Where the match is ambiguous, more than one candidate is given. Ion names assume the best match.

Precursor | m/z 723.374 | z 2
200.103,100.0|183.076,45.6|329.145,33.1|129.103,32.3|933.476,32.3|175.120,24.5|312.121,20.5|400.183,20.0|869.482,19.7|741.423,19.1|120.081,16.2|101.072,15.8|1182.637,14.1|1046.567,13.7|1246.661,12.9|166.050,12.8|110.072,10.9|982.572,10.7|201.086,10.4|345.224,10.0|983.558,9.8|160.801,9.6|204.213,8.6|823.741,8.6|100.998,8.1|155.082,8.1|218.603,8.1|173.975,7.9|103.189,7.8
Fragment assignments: 101.072: imm. Q, 175.120: y(1), 183.076: b(2)-17, 200.103: b(2), 201.086: EA internal, 312.121: b(3)-17, 329.145: b(3), 345.224: y(3), 400.183: b(4), 741.423: y(7)-64, 869.482: y(8)-64, 933.476: y(8), 982.572: y(9)-64, 1046.567: y(9)
Top hit: AQEAIQAELM(ox)GIR
P(correct): 99%
Calculated mass: 1444.7344 Da; Matched intensity: 68%; Cleavages seen: 6 of 12; Neutral mass: 1444.733 Da

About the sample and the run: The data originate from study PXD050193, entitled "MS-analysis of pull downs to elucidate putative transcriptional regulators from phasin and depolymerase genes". Taxon: Cupriavidus necator H16. Experimental condition: strain: Re2058/pCB113 (derived from H16); material: promoter pull-down eluate from crude protein extract; medium: mineral salts medium with canola oil and urea; treatment: promoter DNA pull-down. Protein cleavage by trypsin. For these measurements the instrument was Q Exactive HF. Where isotope peaks gave a fragment's charge, it was converted to its singly charged m/z.